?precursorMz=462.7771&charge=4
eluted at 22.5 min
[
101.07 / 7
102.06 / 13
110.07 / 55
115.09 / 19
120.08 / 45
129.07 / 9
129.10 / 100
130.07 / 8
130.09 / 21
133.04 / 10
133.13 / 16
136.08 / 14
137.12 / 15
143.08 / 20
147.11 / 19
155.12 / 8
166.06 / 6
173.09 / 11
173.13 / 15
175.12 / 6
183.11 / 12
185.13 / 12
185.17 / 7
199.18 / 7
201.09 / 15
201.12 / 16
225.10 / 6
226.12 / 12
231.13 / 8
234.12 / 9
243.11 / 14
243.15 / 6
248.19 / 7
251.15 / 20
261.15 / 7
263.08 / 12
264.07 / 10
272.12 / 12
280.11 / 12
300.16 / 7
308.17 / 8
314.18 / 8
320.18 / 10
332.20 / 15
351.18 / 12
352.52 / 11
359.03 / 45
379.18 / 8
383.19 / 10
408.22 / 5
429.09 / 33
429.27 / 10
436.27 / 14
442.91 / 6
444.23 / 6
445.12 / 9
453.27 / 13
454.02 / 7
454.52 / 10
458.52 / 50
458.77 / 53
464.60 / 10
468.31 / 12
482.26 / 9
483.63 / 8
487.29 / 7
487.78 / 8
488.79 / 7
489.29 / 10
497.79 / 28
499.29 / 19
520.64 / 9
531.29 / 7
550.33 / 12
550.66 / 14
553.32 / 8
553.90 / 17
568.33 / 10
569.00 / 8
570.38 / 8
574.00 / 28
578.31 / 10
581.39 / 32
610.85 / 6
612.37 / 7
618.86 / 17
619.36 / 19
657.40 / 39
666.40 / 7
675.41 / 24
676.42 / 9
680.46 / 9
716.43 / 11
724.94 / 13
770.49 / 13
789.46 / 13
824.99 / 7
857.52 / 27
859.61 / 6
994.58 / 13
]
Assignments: 102.06 Imm-E | 110.07 Imm-H | 129.10 y1-18 | 130.09 y1-17 | 147.11 y1 | 183.11 b2-17 | 272.12 internal AAE | 300.16 internal AEV | 332.20 y9^3 | 383.19 b4-17 | 429.27 y8^2 | 458.52 p-17^4 | 458.77 p-17^4 isotope | 482.26 b5-17 | 483.63 y13^3 | 487.29 b9-18^2 | 487.78 b9-17^2 | 488.79 y9-18^2 | 497.79 y9^2 | 499.29 b5 | 531.29 b10-17^2 | 550.33 y15^3 | 550.66 y15^3 isotope | 553.32 y10-17^2 | 570.38 y5 | 574.00 y16^3 | 612.37 b6 | 618.86 y11^2 | 619.36 y11^2 isotope | 657.40 y6 | 666.40 y12-18^2 | 675.41 y12^2 | 716.43 y13-17^2 | 724.94 y13^2 | 770.49 y7 | 789.46 y14^2 | 824.99 y15^2 | 857.52 y8 | 994.58 y9
Top hit: KAAEVLNKHSLSGRPLK, probability 99%
Modified residues: none
Formula: C81H142N26O23
Calculated mass: 1847.0741 Da
Matched intensity: 50%
Observed mass: 1847.079 Da
Stretches of unproven order: N7-K8, G13-L16

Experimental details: This one is from Homo sapiens. Conditions of this sample: extract: whole proteome; method: triplex SILAC (light/medium/heavy), basic reversed-phase fractionation, Q Exactive; silac mix: light DMSO, medium lenalidomide 1 uM, heavy lenalidomide 10 uM; fraction: 03. Enzyme: trypsin. Fragmentation was carried out by HCD.